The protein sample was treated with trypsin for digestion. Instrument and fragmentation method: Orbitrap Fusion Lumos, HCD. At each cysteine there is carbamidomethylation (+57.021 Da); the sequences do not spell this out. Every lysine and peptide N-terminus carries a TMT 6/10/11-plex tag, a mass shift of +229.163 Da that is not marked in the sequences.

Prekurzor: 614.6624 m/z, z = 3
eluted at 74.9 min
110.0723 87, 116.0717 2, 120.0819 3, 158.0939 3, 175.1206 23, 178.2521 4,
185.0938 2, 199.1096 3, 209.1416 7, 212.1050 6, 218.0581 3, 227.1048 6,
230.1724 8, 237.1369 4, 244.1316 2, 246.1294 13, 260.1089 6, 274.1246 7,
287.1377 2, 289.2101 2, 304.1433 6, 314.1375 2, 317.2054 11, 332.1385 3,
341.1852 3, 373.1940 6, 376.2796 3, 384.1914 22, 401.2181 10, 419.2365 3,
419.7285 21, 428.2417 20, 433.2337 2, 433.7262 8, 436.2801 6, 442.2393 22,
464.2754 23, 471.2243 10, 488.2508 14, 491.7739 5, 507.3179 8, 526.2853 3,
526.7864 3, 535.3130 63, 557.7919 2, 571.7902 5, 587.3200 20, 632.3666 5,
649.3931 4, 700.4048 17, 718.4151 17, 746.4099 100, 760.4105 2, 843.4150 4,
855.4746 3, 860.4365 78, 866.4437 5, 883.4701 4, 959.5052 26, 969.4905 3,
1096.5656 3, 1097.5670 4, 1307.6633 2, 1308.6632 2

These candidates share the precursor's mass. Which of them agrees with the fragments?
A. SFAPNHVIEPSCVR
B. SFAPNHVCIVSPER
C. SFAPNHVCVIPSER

SFAPNHVCIVSPER, option B. In terms of matched b and y ions, the counts are 13 for A, 18 for B and 16 for C.

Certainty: 99%
Annotated peaks: 110.07 is immonium H | 120.08 is immonium F | 158.09 is y1-NH3 | 175.12 is y1 | 185.09 is internal SP | 199.11 is internal PE-CO | 209.14 is internal HV-CO | 212.11 is internal PN | 227.10 is internal PE | 230.17 is whole tag | 237.14 is internal HV | 246.13 is internal CI-CO | 260.11 is internal VC | 274.12 is internal CI | 287.14 is y2-NH3 | 289.21 is a1 | 314.14 is internal SPE | 317.21 is b1 | 373.19 is internal VCI | 384.19 is y3-NH3 | 401.22 is y3 | 433.23 is b6-H2O^2 | 433.73 is b6-NH3^2 | 436.28 is a2 | 442.24 is b6^2 | 464.28 is b2 | 471.22 is y4-NH3 | 488.25 is y4 | 491.77 is b7^2 | 507.32 is a3 | 535.31 is b3 | 571.79 is b8^2 | 587.32 is y5 | 632.37 is b4 | 700.40 is y6 | 718.42 is a5 | 746.41 is b5 | 843.42 is y7-NH3 | 855.47 is a6 | 860.44 is y7 | 866.44 is b6-NH3 | 883.47 is b6 | 959.51 is y8 | 1096.57 is y9 | 1097.57 is y9 13C | 1307.66 is y11 | 1308.66 is y11 13C